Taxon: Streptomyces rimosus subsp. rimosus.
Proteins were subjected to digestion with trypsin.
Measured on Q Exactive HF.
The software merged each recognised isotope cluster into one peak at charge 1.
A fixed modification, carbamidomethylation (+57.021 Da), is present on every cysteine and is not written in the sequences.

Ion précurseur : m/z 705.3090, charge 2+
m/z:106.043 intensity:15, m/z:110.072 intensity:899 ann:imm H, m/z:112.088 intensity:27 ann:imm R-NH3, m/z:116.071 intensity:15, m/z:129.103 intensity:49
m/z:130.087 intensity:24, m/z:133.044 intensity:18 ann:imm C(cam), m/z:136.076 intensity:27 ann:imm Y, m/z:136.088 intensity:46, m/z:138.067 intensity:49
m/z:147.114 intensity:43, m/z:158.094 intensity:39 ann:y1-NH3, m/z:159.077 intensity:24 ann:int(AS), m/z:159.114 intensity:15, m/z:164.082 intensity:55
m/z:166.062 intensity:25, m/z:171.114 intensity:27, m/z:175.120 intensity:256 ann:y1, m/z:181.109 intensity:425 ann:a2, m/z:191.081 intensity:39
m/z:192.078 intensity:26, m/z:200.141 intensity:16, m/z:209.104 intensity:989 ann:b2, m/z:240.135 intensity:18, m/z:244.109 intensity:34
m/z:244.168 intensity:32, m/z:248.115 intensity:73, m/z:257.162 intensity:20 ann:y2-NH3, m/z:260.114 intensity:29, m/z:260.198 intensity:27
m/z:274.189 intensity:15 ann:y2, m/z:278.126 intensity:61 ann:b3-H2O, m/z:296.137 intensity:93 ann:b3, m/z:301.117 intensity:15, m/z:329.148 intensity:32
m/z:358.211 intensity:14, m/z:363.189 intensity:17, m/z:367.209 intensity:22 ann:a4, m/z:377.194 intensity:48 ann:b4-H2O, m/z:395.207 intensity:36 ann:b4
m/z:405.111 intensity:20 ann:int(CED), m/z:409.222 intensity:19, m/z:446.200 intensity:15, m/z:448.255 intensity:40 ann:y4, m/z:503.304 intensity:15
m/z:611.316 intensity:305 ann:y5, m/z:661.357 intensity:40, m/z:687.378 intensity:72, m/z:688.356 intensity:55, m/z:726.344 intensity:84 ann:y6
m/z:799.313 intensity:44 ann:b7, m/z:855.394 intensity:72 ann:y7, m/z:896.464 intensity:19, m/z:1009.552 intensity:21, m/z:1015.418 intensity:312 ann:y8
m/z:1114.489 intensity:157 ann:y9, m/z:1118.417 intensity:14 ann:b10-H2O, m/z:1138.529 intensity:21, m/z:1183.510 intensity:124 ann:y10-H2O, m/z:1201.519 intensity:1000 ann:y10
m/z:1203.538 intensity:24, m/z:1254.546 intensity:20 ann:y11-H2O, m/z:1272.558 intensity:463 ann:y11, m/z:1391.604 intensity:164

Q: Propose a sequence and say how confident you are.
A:
- HASVCEDYSSVR: 99%

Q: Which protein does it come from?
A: Cocaine esterase (cocE2, A0ABY3YVW6), residues 224 to 235.

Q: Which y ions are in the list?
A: y1, y2, y4, y5, y6, y7, y8, y9, y10 and y11.